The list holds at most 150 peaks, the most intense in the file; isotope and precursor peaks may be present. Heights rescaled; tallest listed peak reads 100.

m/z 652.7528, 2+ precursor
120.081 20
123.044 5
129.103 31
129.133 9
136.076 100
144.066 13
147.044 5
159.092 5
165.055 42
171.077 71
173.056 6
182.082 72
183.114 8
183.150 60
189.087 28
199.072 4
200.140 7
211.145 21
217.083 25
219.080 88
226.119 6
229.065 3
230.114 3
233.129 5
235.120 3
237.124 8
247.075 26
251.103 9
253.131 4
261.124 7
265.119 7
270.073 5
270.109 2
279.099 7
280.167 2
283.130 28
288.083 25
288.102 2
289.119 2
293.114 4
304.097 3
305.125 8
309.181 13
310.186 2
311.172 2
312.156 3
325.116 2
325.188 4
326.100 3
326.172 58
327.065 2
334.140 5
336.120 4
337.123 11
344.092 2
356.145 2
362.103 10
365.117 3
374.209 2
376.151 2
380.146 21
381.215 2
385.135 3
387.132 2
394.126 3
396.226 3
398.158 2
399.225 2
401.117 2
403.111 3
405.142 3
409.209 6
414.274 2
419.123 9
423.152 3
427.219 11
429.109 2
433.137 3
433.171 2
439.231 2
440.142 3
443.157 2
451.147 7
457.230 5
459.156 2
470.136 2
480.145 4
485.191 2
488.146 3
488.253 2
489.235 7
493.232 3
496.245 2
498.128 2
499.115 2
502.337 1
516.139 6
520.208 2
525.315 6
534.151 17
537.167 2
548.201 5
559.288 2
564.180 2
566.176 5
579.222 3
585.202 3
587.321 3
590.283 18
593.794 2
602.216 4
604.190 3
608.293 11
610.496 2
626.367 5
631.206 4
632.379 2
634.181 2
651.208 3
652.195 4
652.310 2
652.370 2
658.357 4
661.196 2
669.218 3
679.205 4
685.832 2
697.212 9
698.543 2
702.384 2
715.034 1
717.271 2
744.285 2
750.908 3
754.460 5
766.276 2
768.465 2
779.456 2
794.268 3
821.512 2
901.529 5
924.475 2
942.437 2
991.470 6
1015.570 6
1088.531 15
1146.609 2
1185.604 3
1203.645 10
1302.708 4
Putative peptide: DMDGDYPIDTY 99%
Modified residues: none; Mass error: -0.3 ppm; Protein match: Junction plakoglobin (JUP, P14923); Order taken from the database: D1-M2
Fragment assignments:
ion	m/z
immonium Y	136.076
y1	182.082
a2	219.080
b2-H2O	229.065
b2	247.075
y2-H2O	265.119
y2	283.130
internal-DGD	288.083
internal-MDG	304.097
internal-PID	326.172
internal-GDY	336.120
b3-H2O	344.092
b3	362.103
internal-YPI	374.209
internal-DYP	376.151
y3-H2O	380.146
y3	398.158
b4-H2O	401.117
b4	419.123
internal-PIDT	427.219
internal-GDYP	433.171
internal-DGDY	451.147
internal-DYPI	489.235
y4-H2O	493.232
b5-H2O	516.139
b5	534.151
y5-H2O	590.283
y5	608.293
a6	669.218
b6-H2O	679.205
b6	697.212
a7	766.276
b7	794.268

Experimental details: In terms of species, the sample is from Homo sapiens. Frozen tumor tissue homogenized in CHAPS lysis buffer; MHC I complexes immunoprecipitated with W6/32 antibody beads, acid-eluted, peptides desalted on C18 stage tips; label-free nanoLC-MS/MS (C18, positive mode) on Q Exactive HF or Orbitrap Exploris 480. Sample conditions: material: lung tumor tissue; clinical group: non-small cell lung carcinoma; extract: MHC class I immunoprecipitation (W6/32), eluted peptides. Undigested sample; no protease applied.